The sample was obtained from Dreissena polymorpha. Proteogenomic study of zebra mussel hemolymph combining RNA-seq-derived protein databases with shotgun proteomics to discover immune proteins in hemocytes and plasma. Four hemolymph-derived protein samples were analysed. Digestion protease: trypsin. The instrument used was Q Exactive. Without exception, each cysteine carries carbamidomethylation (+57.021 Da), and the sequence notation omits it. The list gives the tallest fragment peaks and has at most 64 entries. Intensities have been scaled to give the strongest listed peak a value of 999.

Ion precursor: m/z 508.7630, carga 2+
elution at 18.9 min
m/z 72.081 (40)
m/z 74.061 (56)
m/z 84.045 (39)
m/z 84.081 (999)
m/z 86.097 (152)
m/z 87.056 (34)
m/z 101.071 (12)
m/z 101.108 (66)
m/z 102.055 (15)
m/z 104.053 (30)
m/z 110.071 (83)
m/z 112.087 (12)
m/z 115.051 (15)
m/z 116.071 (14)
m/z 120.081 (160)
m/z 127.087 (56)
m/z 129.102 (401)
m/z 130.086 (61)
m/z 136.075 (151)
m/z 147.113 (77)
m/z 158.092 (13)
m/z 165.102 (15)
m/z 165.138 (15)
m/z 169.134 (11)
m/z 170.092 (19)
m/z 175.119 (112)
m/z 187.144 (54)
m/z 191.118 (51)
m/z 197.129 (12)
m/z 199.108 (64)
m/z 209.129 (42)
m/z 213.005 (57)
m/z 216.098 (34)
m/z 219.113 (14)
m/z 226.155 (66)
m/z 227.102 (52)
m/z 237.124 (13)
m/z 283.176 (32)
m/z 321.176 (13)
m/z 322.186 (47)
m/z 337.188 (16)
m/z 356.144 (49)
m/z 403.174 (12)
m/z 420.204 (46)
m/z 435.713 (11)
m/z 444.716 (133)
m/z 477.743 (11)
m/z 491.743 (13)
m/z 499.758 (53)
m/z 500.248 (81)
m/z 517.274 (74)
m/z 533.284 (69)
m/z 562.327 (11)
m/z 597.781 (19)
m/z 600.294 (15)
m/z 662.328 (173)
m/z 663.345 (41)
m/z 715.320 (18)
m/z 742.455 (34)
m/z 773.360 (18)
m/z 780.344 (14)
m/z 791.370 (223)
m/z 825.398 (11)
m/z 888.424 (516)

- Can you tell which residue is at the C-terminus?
  R, arginine.

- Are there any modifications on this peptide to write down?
  Nope.

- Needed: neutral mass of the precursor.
  From (m/z − 1.00728) × 2 we get 1015.511 Da.

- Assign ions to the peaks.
  84.08 (imm K-NH3); 888.42 (y7); 791.37 (y6); 662.33 (y5); 86.10 (imm L/I); 444.72 (y7 2+); 175.12 (y1); 500.25 (precursor-NH3 2+); 533.28 (y4); 226.16 (b2); 101.11 (a1); 499.76 (precursor-H2O 2+); 356.14 (PEE internal); 420.20 (y3); 209.13 (b2-NH3); 84.05 (imm E-H2O); 87.06 (imm N); 104.05 (imm M); 773.36 (y6-H2O); 337.19 (b3-H2O); 102.06 (imm E); 158.09 (y1-NH3); 403.17 (y3-NH3); 112.09 (imm R-NH3); 435.71 (y7-H2O 2+)

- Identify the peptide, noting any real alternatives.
  KPEEINMR
P(correct): 99%
Lower-ranked matches: none close

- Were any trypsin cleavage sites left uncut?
  No missed cleavages.

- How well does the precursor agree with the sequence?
  The error is -0.6 ppm, given a calculated m/z of 508.7633.

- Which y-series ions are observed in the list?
  y1, y3, y4, y5, y6 and y7.